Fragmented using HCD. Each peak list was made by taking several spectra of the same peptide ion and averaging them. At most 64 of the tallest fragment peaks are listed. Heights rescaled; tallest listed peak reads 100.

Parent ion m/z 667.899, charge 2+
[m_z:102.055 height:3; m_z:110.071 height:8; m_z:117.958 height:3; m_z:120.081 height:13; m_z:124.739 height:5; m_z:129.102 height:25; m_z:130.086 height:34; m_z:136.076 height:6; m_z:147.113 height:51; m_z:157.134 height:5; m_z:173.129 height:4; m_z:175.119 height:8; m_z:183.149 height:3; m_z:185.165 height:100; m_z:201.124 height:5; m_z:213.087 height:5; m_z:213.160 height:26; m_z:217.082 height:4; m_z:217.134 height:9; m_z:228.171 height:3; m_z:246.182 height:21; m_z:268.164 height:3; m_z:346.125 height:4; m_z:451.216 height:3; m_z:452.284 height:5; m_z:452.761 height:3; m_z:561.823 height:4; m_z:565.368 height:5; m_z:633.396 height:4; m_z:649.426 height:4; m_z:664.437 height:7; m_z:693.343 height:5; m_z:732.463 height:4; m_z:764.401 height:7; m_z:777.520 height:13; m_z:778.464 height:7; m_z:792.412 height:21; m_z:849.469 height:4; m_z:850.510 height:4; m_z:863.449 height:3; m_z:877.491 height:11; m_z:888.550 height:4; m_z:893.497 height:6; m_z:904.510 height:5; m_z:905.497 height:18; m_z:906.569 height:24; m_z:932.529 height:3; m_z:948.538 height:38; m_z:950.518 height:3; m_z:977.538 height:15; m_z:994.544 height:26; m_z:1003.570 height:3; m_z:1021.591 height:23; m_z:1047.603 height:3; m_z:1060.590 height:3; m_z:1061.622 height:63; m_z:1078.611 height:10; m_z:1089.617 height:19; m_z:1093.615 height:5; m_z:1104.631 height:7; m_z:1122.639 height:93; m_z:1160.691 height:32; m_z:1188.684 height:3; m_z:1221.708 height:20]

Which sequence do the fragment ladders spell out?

The precursor appears at m/z 667.899 with charge 2+; its neutral mass is 1333.783 Da.

y ions in order from the C-terminus, measured from water plus a proton (19.018):
y1 147.113: +128.095 = K
y2 246.182: +99.069 = V
y? 906.569: +660.387 = an unread stretch
y? 1021.591: +115.022 = D
y? 1122.639: +101.048 = T
y? 1221.708: +99.069 = V
Spacing between the final y ion and MH+: 113.08 = L/I

From the N-terminus, the b series, with one proton (1.007) as its origin:
b2 213.160: +212.153 = tentatively L/I + V, order unknown
b? 693.343: +480.183 = an unread stretch
b? 792.412: +99.069 = V
b? 905.497: +113.085 = L/I
b? 1089.617: +184.120 = tentatively A + L/I, order unknown
b? 1188.684: +99.067 = V
Last b ion to MH+ minus water: 128.10 = K

From b 693.343, y 906.569 and the neutral mass: 264.11 = tentatively T + Y, order unknown

From these steps alone: LVTD[264.11 Da]VL[184.120 Da]VK. Any L could be I.

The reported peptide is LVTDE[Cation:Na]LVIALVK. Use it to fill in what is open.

264.11 = E[Cation:Na]L (calculated 264.109)
184.120 = AL (calculated 184.121)
The peptide's calculated mass is 1333.783 Da.

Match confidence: firm
Interpreted peaks: 147.113 -> y1+ +K | 246.182 -> y2+ +V | 906.569 -> y8+ | 1021.591 -> y9+ +D | 1122.639 -> y10+ +T | 561.823 -> y10++ | 1221.708 -> y11+ +V | 213.160 -> b2+ +LV | 693.343 -> b6+ | 792.412 -> b7+ +V | 905.497 -> b8+ +I | 1089.617 -> b10+ +AL | 1188.684 -> b11+ +V | 129.102 -> y1-H2O+ | 130.086 -> y1-NH3+ | 228.171 -> y2-H2O+ | 888.550 -> y8-H2O+ | 1104.631 -> y10-H2O+ | 185.165 -> a2+ | 877.491 -> a8+ | 1061.622 -> a10+ | 1160.691 -> a11+ | 173.129 -> internal VT-CO | 201.124 -> internal VT | 217.082 -> internal TD